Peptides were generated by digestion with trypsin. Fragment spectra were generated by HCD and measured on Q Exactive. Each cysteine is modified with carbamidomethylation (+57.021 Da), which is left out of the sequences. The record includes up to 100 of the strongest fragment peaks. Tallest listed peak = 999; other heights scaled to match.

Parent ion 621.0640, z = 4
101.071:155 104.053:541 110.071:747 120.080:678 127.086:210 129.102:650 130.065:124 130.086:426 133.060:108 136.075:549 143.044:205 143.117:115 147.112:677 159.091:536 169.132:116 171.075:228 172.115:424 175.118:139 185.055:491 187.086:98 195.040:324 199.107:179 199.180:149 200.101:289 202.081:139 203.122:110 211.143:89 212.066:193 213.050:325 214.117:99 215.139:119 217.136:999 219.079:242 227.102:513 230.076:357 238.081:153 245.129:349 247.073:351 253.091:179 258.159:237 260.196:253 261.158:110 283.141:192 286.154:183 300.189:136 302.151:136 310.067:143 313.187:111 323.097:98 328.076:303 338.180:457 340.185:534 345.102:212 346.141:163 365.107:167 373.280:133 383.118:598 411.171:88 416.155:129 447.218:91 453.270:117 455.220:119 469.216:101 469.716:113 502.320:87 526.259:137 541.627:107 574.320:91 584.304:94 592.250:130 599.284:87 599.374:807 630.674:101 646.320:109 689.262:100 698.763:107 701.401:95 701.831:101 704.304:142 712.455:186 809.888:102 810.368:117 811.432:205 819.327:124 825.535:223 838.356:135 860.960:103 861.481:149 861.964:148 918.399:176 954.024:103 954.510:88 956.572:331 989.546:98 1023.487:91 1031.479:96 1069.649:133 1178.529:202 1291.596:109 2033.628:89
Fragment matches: 599.374: y5 | 110.071: imm(H) | 147.112: y1 | 129.102: y1-H2O | 136.075: imm(Y) | 104.053: imm(M) | 159.091: imm(W) | 340.185: internal-LPE | 130.086: y1-NH3 | 230.076: b2 | 956.572: y8 | 213.050: b2-NH3 | 328.076: b3-NH3 | 260.196: y2 | 825.535: y7 | 345.102: b3 | 811.432: y13++ | 212.066: b2-H2O | 712.455: y6 | 346.141: internal-DMV | 202.081: a2 | 300.189: y5++ | 373.280: y3 | 1069.649: y9 | 416.155: internal-HDY | 453.270: internal-LLPE | 954.024: y15++ | 860.960: y14++ | 574.320: y14+++ | 502.320: y4
ID: NDDMVWVHDYHLMLLPELLK
Confidence: secure
Theoretical neutral mass: 2480.2232 Da | Error: +1.5 ppm | Cleavages seen: 14 of 19 | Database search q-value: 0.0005 | Protein match: Trehalose-6-phosphate synthase (DASC09_042690, A0AAV5QR85) | Protein positions: 135-154 | Precursor neutral mass: 2480.227 Da